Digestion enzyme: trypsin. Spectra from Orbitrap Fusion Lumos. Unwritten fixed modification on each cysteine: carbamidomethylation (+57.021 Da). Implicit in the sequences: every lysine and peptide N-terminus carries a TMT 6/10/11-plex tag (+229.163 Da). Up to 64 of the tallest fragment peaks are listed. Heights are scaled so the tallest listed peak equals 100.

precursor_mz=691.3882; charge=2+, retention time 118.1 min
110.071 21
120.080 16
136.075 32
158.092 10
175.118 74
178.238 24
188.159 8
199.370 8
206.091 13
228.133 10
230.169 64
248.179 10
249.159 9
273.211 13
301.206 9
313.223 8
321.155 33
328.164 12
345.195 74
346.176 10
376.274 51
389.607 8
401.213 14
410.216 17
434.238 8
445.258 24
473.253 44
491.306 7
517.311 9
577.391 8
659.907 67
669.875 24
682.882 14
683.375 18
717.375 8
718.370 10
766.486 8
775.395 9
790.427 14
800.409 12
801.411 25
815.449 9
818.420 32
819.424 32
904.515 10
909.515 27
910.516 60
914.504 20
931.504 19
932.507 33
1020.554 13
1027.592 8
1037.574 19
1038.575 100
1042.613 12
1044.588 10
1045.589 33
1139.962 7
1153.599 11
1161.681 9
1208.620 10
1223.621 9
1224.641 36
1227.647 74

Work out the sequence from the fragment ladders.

Neutral precursor mass: 1380.762 Da, from m/z 691.3882 at charge 2+.

y ladder as read from the C-terminus, with water plus a proton (19.018) as the base:
y1 175.118: +156.100 = R
y? 909.515: +734.397 = an unassigned stretch
y? 1037.574: +128.059 = Q
Whole peptide (MH+) minus the last y ion: 344.20 = D with the terminal +229.16

From the N-terminus, the b series, with one proton (1.007) as its origin:
b1 345.195: +344.188 = D with the terminal +229.16
b2 473.253: +128.058 = Q
b4 717.375: +244.122 = a gap (could be F + P, or L/I + M, in either order)
b5 818.420: +101.045 = T
b6 931.504: +113.084 = L/I
b7 1044.588: +113.084 = L/I
The whole peptide (MH+ - H2O) lies 319.17 above the last b ion, matching a gap (could be R + Y, in either order)

The complement of y 175.118 lies 163.07 from b 1044.588: Y

Partial sequence: DQ<gap 244.122>TLLYR. L = Leu or Ile.

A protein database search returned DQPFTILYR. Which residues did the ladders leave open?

244.122: PF, 244.121 by calculation
The peptide's calculated mass is 1380.760 Da.

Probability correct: 99%
Assignments: 120.080 imm(F), 136.075 imm(Y), 158.092 y1-NH3, 175.118 y1, 230.169 whole tag, 321.155 y2-NH3, 328.164 internal-PFT-H2O, 345.195 b1, 346.176 internal-PFT, 434.238 y3-NH3, 445.258 a2, 473.253 b2, 717.375 b4, 790.427 a5, 800.409 b5-H2O, 818.420 b5, 819.424 b5 M+1, 909.515 y7, 931.504 b6, 1020.554 y8-NH3, 1037.574 y8, 1044.588 b7